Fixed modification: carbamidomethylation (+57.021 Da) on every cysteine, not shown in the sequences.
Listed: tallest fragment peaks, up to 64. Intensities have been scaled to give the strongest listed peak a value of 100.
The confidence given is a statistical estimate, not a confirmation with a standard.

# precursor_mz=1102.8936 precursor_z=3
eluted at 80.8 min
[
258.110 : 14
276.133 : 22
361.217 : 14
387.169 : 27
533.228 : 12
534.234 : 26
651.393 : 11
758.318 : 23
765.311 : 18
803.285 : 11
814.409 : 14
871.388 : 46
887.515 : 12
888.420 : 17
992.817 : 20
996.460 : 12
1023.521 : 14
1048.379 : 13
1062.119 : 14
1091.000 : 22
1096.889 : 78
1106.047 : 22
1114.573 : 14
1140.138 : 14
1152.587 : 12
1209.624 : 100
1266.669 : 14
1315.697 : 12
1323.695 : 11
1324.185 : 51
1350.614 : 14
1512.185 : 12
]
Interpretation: QFQEQNLPLFLLSLSFELENNDKPAESR, 0.60
Fragment ions: 1266.669: y22++ | 1323.695: y23++ | 276.133: b2 | 888.420: b7 | 1152.587: y20-H2O++ | 387.169: b3-NH3 | 871.388: b7-NH3 | 1096.889: prec-H2O+++

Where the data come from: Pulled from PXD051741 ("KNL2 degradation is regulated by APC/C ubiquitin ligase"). This sample is of Arabidopsis thaliana origin. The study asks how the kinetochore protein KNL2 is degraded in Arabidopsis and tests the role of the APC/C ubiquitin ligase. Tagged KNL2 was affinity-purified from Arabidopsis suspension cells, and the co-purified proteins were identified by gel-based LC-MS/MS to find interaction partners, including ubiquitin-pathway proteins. The sample: extract: IgG bead affinity purification, in-gel tryptic digest. Proteins were cut into peptides with trypsin. Instrument of acquisition: maXis.